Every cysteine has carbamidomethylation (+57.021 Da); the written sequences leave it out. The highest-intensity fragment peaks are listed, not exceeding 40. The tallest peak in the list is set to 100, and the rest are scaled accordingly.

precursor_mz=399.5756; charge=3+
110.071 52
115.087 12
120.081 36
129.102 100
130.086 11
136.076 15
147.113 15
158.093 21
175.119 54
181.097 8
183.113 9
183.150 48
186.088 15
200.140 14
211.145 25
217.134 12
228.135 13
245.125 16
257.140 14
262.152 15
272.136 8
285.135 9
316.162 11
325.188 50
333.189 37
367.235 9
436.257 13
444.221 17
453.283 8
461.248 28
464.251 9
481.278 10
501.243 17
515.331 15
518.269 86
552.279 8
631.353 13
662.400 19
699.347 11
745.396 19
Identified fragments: {"y1-NH3": 158.093, "y1": 175.119, "y2-NH3": 245.125, "y2": 262.152, "y3-NH3": 316.162, "int(PIN)": 325.188, "y3": 333.189, "y4-NH3": 444.221, "int(KPIN)": 453.283, "y4": 461.248, "y5-NH3": 501.243, "y5": 518.269, "y6": 631.353, "y7": 745.396}
Top candidate: IKPINIGQASR 98%
Modifications: none; Calculated monoisotopic mass: 1195.7037 Da; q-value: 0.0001

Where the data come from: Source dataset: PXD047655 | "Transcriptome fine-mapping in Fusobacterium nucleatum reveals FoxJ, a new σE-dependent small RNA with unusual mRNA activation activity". Sample organism: Fusobacterium nucleatum subsp. nucleatum ATCC 23726. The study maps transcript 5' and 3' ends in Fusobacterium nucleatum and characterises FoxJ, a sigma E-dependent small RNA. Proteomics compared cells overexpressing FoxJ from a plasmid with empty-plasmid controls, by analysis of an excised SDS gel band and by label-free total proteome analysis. Sample conditions: strain: ATCC 23726; material: cells; genome: NZ_CP028109.1. Peptides were produced with trypsin as the protease. MS instrument: Orbitrap Fusion | fragmentation: HCD.